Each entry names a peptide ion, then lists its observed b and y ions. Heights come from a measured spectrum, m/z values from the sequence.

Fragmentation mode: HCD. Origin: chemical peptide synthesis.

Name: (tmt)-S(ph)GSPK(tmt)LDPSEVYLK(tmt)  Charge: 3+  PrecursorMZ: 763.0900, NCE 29
1. 376.276 ... 14 y1
2. 397.169 ... 4 b1
3. 489.360 ... 6 y2
4. 498.270 ... 2 b5^2
5. 541.222 ... 2 b3
6. 554.812 ... 3 b6^2
7. 612.326 ... 100 b7^2
8. 652.423 ... 7 y3
9. 768.889 ... 3 b10^2
10. 818.423 ... 2 b11^2
11. 874.024 ... 5 y11^2
12. 880.534 ... 1 y5
13. 946.051 ... 3 y13^2
14. 967.566 ... 2 y6
15. 1064.619 ... 40 y7
16. 1223.644 ... 1 b7

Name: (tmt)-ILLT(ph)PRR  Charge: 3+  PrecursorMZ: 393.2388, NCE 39
1. 166.114 ... 2 y2^2
2. 175.119 ... 93 y1
3. 214.640 ... 100 y3^2
4. 331.220 ... 2 y2
5. 343.254 ... 99 b1
6. 428.273 ... 10 y3
7. 456.338 ... 89 b2
8. 569.422 ... 14 b3

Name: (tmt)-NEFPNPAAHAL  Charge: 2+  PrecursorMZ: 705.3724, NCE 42
1. 132.102 ... 2 y1
2. 203.139 ... 2 y2
3. 340.198 ... 23 y3
4. 344.213 ... 18 b1
5. 411.235 ... 4 y4
6. 473.256 ... 76 b2
7. 579.325 ... 2 y6
8. 620.324 ... 100 b3
9. 717.377 ... 7 b4
10. 831.420 ... 91 b5
11. 928.473 ... 5 b6
12. 999.510 ... 17 b7
13. 1070.547 ... 10 b8

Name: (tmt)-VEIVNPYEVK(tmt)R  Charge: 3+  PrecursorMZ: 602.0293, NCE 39
1. 175.119 ... 77 y1
2. 266.692 ... 3 y2^2
3. 316.226 ... 41 y3^2
4. 329.239 ... 47 b1
5. 380.748 ... 9 y4^2
6. 458.281 ... 100 b2
7. 510.806 ... 46 y6^2
8. 532.377 ... 4 y2
9. 567.827 ... 19 y7^2
10. 571.365 ... 97 b3
11. 617.361 ... 31 y8^2
12. 631.445 ... 12 y3
13. 670.434 ... 65 b4
14. 673.903 ... 36 y9^2
15. 738.425 ... 47 y10^2
16. 760.488 ... 13 y4
17. 784.477 ... 78 b5
18. 815.484 ... 39 b10^2
19. 923.551 ... 10 y5
20. 1020.604 ... 41 y6
21. 1134.647 ... 25 y7
22. 1173.635 ... 6 b8
23. 1233.715 ... 14 y8
24. 1475.842 ... 5 y10

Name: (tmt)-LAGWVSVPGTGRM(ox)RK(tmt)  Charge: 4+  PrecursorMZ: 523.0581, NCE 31
1. 376.276 ... 8 y1
2. 383.224 ... 31 y8^3
3. 445.257 ... 8 y10^3
4. 471.313 ... 8 b3
5. 574.332 ... 100 y8^2
6. 657.392 ... 31 b4
7. 667.382 ... 15 y10^2
8. 843.493 ... 8 b6

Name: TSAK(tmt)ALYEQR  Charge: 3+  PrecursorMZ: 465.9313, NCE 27
1. 175.119 ... 4 y1
2. 189.087 ... 14 b2
3. 260.124 ... 2 b3
4. 298.145 ... 2 y4^2
5. 303.178 ... 15 y2
6. 309.195 ... 26 b4^2
7. 344.713 ... 16 b5^2
8. 354.687 ... 2 y5^2
9. 401.255 ... 9 b6^2
10. 432.220 ... 11 y3
11. 568.835 ... 29 y7^2
12. 595.283 ... 100 y4
13. 604.353 ... 49 y8^2
14. 617.382 ... 6 b4
15. 647.869 ... 12 y9^2
16. 688.419 ... 7 b5
17. 708.367 ... 29 y5
18. 779.405 ... 26 y6

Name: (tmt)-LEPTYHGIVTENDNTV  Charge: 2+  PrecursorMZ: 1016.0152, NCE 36
1. 110.071 ... 45 immonium H
2. 219.134 ... 6 y2
3. 343.254 ... 26 b1
4. 472.297 ... 90 b2
5. 569.350 ... 6 b3
6. 570.816 ... 87 b8^2
7. 620.350 ... 39 b9^2
8. 670.397 ... 42 b4
9. 670.874 ... 6 b10^2
10. 735.396 ... 6 b11^2
11. 792.417 ... 6 b12^2
12. 833.461 ... 100 b5
13. 849.930 ... 10 b13^2
14. 906.952 ... 3 b14^2
15. 970.520 ... 32 b6
16. 1027.541 ... 39 b7
17. 1140.625 ... 26 b8
18. 1239.693 ... 13 b9

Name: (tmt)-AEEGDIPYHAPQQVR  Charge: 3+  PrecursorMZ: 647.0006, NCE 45
1. 175.119 ... 22 y1
2. 274.187 ... 2 y2
3. 301.207 ... 9 b1
4. 314.182 ... 2 y5^2
5. 402.246 ... 6 y3
6. 430.250 ... 11 b2
7. 559.292 ... 9 b3
8. 616.314 ... 8 b4
9. 627.357 ... 32 y5
10. 698.394 ... 18 y6
11. 731.341 ... 100 b5
12. 835.453 ... 8 y7
13. 844.425 ... 14 b6
14. 941.478 ... 3 b7
15. 998.517 ... 3 y8
16. 1095.569 ... 3 y9
17. 1104.541 ... 2 b8